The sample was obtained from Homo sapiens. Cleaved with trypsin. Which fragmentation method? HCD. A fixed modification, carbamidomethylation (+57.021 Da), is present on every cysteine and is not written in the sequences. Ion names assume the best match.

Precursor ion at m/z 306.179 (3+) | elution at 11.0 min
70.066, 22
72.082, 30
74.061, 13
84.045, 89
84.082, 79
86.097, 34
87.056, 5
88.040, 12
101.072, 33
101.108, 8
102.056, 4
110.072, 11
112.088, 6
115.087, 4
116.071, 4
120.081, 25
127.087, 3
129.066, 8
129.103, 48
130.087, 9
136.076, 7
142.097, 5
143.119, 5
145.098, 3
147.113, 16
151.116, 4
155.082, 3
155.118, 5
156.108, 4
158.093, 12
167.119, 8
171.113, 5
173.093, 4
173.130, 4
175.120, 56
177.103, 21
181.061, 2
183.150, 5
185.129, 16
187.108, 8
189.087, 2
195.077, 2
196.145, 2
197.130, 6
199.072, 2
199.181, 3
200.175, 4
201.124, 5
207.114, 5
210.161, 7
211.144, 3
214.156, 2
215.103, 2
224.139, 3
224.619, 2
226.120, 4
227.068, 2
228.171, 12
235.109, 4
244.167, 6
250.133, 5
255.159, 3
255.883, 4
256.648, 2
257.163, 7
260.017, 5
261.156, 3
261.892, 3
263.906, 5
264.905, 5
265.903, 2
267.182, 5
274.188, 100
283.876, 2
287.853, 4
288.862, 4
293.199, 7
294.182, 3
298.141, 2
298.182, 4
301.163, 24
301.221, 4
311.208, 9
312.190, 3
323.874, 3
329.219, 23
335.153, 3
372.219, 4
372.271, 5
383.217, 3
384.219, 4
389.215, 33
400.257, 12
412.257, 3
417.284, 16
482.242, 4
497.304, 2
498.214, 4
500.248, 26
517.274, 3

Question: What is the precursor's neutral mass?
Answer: 915.515 Da, the result of (m/z minus 1.00728) times 3.

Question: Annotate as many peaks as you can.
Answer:
175.12	y1
274.19	y2
389.22	y3
517.27	y4
228.17	b2
329.22	b3
400.26	b4
158.09	y1-NH3
257.16	y2-NH3
500.25	y4-NH3
250.13	y4-H2O^2
210.16	b2-H2O
211.14	b2-NH3
311.21	b3-H2O
312.19	b3-NH3
156.11	b3-H2O^2
101.11	a1
200.18	a2
301.22	a3
72.08	immonium V
74.06	immonium T
84.05	immonium Q-NH3
84.08	immonium K-NH3
88.04	immonium D
101.07	immonium Q
112.09	immonium R-NH3

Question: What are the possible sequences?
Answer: KVTAQDVR
Conf.: 0.99

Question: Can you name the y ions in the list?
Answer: y1, y2, y3 and y4.

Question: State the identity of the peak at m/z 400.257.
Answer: The ion at m/z 400.257 is b4, corresponding to the first 4 residues (KVTA), charge 1+.